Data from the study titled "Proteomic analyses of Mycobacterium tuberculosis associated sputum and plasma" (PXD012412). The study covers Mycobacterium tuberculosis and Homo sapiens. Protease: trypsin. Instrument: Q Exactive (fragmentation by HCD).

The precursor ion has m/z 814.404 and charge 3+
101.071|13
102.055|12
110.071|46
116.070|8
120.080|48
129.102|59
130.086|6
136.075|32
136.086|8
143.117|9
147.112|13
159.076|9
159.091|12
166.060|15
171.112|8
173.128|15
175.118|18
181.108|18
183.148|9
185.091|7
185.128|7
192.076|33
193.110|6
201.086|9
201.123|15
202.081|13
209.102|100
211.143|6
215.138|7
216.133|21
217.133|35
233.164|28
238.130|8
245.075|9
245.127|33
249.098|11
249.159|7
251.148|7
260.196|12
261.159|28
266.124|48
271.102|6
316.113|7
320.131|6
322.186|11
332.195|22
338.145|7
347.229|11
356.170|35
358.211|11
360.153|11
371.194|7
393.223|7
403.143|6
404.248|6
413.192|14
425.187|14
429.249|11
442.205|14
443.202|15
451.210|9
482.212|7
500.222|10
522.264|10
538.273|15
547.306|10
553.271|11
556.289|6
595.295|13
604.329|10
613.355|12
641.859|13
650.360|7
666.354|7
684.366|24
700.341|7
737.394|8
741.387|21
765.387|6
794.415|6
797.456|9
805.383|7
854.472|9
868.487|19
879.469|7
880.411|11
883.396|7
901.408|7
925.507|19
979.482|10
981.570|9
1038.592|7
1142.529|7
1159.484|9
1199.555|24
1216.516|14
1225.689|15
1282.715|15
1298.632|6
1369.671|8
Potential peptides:
1. AH(cam)FSISNSAEDPFIAIHAESKL [40%]
2. (cam)-AHFSISNSAEDPFIAIHAESKL [25%]
Ions assigned under the best match:
266.124,b2
120.080,imm(F)
110.071,imm(H)
684.366,y6
332.195,int FIA
868.487,y8
1225.689,y11
1216.516,b11
413.192,b3
442.205,b8-H2O^2
595.295,b5-H2O
102.055,imm(E)
613.355,y11^2
260.196,y2
429.249,int PFIA
347.229,y3
322.186,int AIH
358.211,int PFI
360.153,int DPF
547.306,y5
500.222,b4
797.456,y7
981.570,y9
451.210,b8^2
238.130,a2
338.145,int HAE
883.396,b8-H2O
393.223,int AIHA
901.408,b8
316.113,int AED
482.212,b4-H2O
666.354,y6-H2O
700.341,b6
403.143,int SAED